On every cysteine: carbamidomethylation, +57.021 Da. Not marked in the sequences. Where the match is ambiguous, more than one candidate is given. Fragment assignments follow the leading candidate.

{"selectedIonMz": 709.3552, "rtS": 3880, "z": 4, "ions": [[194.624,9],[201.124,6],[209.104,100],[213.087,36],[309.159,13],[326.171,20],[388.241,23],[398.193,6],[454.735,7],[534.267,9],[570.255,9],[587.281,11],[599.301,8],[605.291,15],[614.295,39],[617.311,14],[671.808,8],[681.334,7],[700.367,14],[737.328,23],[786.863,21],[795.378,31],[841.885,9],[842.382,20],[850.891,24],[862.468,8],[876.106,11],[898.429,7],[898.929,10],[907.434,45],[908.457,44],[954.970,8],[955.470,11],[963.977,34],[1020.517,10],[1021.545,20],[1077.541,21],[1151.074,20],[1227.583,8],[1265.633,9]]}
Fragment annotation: y3 at 388.241, y3++ at 194.624, y5 at 617.311, y5++ at 309.159, y11 at 1227.583, y11++ at 614.295, y12++ at 671.808, y13++ at 737.328, y14++ at 786.863, y15++ at 850.891, y16++ at 907.434, y16+++ at 605.291, y17++ at 963.977, y18++ at 1020.517, y19++ at 1077.541, y20++ at 1151.074, y23+++ at 876.106, b2 at 209.104, b5 at 534.267, b6 at 681.334, b7 at 795.378, b7++ at 398.193, b8 at 908.457, b8++ at 454.735, b9 at 1021.545, y15-H2O++ at 841.885, y15-NH3++ at 842.382, y16-H2O++ at 898.429, y17-H2O++ at 954.970, y17-NH3++ at 955.470, SL internal at 201.124, PD internal at 213.087, PDI internal at 326.171, PDIFN internal at 587.281, PDIFNI internal at 700.367, y16-H2O++ isotope at 898.929
Proposed sequence: AHPDIFNILLQVMDHGSLTDNN(+0.98)GRR
Certainty: 0.98
Mods: deamidation on N22 | Chemical formula: C121H192N38O39S | Mass error: -0.4 ppm | Share of listed intensity explained: 96% | Cleavages seen: 13 of 24 | Protein: ATP-dependent Clp protease ATP-binding subunit ClpA (clpA, Q0K794) | Protein's organism: Cupriavidus necator | Residues the ladder does not order: A1-H2, P3-I5, H15-D20, N21-N22, G23-R25

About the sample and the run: Sample: Cupriavidus necator H16. Experimental condition: strain: H16 (DSM 428); genome: GCA_000009285.2; material: whole cells; setting: chemostat steady state; medium: minimal medium, ammonium limitation (fructose carbon source); dilution rate: 0.20 per hour. The proteins underwent trypsin digestion. Instrument and fragmentation method: Q Exactive HF, HCD.